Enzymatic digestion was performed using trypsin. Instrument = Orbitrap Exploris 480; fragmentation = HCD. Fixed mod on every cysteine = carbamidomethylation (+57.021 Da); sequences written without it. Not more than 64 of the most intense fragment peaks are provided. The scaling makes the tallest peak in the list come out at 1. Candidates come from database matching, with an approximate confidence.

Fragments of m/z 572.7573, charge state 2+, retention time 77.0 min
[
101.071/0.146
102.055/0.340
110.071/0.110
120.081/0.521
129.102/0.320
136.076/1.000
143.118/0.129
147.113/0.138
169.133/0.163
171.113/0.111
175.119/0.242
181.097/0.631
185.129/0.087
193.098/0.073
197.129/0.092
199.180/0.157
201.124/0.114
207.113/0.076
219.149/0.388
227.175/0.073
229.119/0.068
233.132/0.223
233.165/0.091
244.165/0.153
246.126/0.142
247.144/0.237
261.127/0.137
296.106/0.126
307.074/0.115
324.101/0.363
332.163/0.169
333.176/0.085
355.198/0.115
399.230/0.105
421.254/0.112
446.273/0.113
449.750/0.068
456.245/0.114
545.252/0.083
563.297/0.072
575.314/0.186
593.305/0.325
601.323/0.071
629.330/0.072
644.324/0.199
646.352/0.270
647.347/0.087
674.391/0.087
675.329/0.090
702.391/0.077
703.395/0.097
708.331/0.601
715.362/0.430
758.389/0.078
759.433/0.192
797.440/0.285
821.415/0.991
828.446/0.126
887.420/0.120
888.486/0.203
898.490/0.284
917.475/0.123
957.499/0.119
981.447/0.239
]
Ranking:
1) YCLDGDFVR | 99%
Modified residues: only the fixed ones | Chemical formula: C50H73N13O16S | Monoisotopic mass: 1143.5019 Da | Precursor mass error: -1.6 ppm | Intensity explained: 35% | Backbone bonds with an ion: 6 of 8 | Order not shown by the fragments: G5-D6, F7-V8
Assignments:
ion	m/z
immonium F	120.081
immonium Y	136.076
y1	175.119
a2	296.106
b2	324.101
y3	421.254
y5	593.305
y6	708.331
y7	821.415
y8	981.447
Further peaks fit a co-eluting peptide: LGKPFSQAQLAEAISR, 3+, precursor 572.65. Ions: b2 171.113, y4 446.273, y5 575.314, y6 646.352, y7 759.433